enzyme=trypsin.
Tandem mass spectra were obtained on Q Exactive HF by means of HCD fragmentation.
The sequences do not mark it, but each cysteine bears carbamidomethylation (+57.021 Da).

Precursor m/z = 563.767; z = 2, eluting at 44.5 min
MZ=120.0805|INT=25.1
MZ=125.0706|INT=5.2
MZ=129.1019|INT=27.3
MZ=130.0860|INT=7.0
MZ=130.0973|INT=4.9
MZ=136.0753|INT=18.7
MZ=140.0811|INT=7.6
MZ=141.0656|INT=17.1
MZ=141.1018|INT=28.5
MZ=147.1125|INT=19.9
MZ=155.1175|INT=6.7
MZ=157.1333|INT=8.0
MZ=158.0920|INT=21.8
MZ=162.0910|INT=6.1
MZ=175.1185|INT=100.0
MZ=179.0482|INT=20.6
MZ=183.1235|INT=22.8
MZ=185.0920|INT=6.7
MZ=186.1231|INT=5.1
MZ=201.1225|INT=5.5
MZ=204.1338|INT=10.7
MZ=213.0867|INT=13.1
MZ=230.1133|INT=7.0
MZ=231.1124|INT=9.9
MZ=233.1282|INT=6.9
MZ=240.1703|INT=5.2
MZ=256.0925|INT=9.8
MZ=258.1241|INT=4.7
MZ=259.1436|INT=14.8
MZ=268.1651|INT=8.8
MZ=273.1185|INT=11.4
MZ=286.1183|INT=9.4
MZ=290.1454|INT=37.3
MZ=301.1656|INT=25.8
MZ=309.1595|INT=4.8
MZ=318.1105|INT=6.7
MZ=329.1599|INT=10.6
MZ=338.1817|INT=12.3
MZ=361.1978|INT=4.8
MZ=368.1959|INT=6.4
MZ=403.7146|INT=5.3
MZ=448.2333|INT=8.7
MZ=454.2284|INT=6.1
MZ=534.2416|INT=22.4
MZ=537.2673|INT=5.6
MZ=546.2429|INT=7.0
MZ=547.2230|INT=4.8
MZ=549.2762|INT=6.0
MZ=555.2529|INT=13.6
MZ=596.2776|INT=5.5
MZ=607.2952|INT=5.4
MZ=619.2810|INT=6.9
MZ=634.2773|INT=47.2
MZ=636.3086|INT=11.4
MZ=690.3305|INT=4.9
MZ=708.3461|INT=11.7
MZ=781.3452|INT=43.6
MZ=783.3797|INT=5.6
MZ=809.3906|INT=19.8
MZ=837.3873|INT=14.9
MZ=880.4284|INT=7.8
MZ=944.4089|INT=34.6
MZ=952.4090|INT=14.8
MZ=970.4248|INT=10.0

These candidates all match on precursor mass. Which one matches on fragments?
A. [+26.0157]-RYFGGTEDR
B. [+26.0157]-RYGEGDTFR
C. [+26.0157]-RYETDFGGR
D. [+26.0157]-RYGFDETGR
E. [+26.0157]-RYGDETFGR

Chosen: A ([+26.0157]-RYFGGTEDR).

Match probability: 90%
Interpreted peaks:
* 120.0805 = imm(F)
* 136.0753 = imm(Y)
* 158.0920 = y1-NH3
* 175.1185 = y1
* 183.1235 = b1
* 273.1185 = y2-NH3
* 290.1454 = y2
* 329.1599 = b2-NH3
* 555.2529 = prec-NH3++
* 607.2952 = b5
* 634.2773 = y6
* 690.3305 = b6-H2O
* 708.3461 = b6
* 781.3452 = y7
* 809.3906 = a7
* 837.3873 = b7
* 944.4089 = y8
* 952.4090 = b8